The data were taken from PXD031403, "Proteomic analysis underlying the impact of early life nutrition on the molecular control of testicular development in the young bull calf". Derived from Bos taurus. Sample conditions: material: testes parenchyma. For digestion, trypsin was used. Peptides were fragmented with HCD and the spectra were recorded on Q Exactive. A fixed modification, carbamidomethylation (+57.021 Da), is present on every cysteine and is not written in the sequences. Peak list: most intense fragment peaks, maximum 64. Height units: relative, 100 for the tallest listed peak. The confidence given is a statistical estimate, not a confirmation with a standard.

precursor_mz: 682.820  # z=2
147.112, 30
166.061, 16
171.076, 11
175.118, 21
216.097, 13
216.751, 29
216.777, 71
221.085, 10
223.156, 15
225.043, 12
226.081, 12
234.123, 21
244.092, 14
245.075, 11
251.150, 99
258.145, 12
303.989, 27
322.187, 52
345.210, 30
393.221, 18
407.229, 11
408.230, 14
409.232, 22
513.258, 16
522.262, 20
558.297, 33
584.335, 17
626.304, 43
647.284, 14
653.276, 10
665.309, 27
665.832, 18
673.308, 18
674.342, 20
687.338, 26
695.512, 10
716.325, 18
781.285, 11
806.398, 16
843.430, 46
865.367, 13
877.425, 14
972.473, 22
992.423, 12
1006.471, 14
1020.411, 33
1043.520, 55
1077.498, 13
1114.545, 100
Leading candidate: ASEAEAAEPAAPTK plus a sodium ion in place of a proton (+21.982 Da), site not determined [40%]
Labelled peaks: 1020.411 is b11+, 345.210 is y3+, 147.112 is y1+, 584.335 is y6+, 806.398 is y8+, 1006.471 is y10+, 877.425 is y9+, 647.284 is y13++, 1077.498 is y11+, 992.423 is a11+, 781.285 is b8+